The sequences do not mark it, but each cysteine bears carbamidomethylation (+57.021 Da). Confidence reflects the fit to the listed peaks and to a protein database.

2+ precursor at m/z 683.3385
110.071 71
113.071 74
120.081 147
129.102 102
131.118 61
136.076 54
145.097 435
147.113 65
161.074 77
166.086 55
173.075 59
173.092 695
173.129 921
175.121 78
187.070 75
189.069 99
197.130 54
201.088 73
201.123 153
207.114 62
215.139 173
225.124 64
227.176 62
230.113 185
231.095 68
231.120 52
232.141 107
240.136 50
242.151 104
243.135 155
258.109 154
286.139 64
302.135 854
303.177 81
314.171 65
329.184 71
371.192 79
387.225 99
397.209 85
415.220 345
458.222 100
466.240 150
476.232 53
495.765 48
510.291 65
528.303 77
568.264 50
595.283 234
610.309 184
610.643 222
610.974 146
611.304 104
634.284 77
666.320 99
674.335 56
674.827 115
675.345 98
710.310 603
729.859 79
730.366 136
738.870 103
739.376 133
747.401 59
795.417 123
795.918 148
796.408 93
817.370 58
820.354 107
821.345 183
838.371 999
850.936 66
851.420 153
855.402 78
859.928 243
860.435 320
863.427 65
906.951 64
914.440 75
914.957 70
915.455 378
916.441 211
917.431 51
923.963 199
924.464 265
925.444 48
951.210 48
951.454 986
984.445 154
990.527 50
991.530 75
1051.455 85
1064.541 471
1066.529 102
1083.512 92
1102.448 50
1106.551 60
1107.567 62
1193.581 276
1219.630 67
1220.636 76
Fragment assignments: 136.076 [imm(Y)], 145.097 [a2], 173.092 [b2], 175.121 [y1], 201.088 [internal AE], 215.139 [internal EL-28], 225.124 [internal EL-18], 227.176 [internal LL], 232.141 [y2], 242.151 [internal LQ], 243.135 [internal EL], 302.135 [b3], 303.177 [y3], 314.171 [internal AEL], 387.225 [a4], 397.209 [b4-18], 415.220 [b4], 466.240 [y4], 476.232 [y8(2+)], 510.291 [b5-18], 528.303 [b5], 595.283 [y5], 674.335 [precursor-18(2+)], 674.827 [precursor-17(2+)], 710.310 [y6], 820.354 [y7-18], 821.345 [y7-17], 838.371 [y7], 951.454 [y8], 1064.541 [y9], 1193.581 [y10]
Rank 1: TAELLQDEYAGR (prob. 99%)
PTMs: none
Matched intensity: 49%
Bond coverage: 10 of 11
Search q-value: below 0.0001
Source protein: Protein misato homolog 1 (Msto1, Q2YDW2)
Residues: 231-242
Measured neutral mass: 1364.662 Da
Stretches of unproven order: T1-A2
Probable second peptide in the scan: SIQEIQELDKDDESLRK, 3+, precursor 682.69. Ions: 147.113 [y1], 201.123 [b2], 329.184 [b3], 458.222 [b4], 747.401 [y6], 990.527 [y8]

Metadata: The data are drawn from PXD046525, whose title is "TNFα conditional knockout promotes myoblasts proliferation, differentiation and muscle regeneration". The material is from Mus musculus. The sample: material: primary myoblasts; genotype: floxed control (Tnf flox); time: 2 days differentiation; extract: cytoplasmic protein fraction. The digest was prepared with trypsin. Instrument and fragmentation method: Orbitrap Exploris 480, HCD.